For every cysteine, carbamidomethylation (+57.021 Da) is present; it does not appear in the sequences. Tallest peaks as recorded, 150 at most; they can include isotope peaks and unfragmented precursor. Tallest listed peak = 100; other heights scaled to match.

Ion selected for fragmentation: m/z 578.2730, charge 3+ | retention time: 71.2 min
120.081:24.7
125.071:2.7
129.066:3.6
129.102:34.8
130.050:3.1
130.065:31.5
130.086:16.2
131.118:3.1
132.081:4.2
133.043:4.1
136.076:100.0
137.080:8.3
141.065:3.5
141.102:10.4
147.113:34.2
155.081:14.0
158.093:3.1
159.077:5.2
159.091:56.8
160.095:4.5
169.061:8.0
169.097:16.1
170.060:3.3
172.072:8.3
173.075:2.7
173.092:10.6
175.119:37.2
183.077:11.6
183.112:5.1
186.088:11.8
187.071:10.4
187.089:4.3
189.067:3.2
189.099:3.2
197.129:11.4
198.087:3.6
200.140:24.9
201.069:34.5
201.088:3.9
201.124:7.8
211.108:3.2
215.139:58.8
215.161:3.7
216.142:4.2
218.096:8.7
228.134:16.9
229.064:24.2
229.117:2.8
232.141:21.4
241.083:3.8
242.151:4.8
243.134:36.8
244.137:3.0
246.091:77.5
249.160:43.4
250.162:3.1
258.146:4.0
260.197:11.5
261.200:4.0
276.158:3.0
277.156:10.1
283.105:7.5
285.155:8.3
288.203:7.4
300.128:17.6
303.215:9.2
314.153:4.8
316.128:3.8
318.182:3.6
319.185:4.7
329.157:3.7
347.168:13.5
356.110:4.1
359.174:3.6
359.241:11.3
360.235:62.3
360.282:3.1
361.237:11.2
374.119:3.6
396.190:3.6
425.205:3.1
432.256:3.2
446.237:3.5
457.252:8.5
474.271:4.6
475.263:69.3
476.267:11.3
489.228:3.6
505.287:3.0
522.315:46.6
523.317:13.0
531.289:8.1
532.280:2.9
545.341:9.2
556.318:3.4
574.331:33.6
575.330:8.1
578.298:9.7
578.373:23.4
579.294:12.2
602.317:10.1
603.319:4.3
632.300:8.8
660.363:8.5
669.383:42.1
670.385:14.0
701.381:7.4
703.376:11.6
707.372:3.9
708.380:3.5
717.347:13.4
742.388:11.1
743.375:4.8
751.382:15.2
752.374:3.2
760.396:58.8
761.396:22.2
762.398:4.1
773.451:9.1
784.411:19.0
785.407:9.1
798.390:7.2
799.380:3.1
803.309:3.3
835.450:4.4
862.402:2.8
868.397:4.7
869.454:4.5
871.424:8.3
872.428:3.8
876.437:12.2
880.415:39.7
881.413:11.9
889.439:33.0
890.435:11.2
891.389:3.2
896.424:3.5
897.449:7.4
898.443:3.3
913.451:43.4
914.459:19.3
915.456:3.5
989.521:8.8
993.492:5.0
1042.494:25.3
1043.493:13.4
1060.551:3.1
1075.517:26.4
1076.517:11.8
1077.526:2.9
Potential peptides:
1) MNINGQWEGEVN(deam)GRK: very high, 99%
Formula: C72H113N23O25S
Calculated mass: 1731.7999 Da
Precursor mass error: -1.6 ppm
From protein: Crk-like protein (CRKL, P46109)
Organism: Homo sapiens
Observed mass: 1731.797 Da
Residues the ladder does not order: M1-N2, N4-Q6
Marked peaks: 147.113 y1 | 303.215 y2 | 360.235 y3 | 475.263 y4 | 574.331 y5 | 703.376 y6 | 760.396 y7 | 889.439 y8 | 1075.517 y9 | 246.091 b2 | 359.174 b3 | 129.102 y1-H2O | 130.086 y1-NH3 | 457.252 y4-H2O | 742.388 y7-H2O | 743.375 y7-NH3 | 871.424 y8-H2O | 229.064 b2-NH3 | 218.096 a2 | 285.155 internal ING | 300.128 internal NGQ | 329.157 internal N(deam)GR | 159.091 immonium W | 160.095 immonium W M+1 | 361.237 y3 M+1 | 476.267 y4 M+1 | 575.330 y5 M+1 | 761.396 y7 M+1 | 762.398 y7 M+2 | 872.428 y8-H2O M+1 | 890.435 y8 M+1 | 1076.517 y9 M+1 | 1077.526 y9 M+2

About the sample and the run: The sample was obtained from Homo sapiens. Sample details: material: cell line; strain: OVCAR5. Enzyme used for proteolysis: trypsin. Ions fragmented via HCD.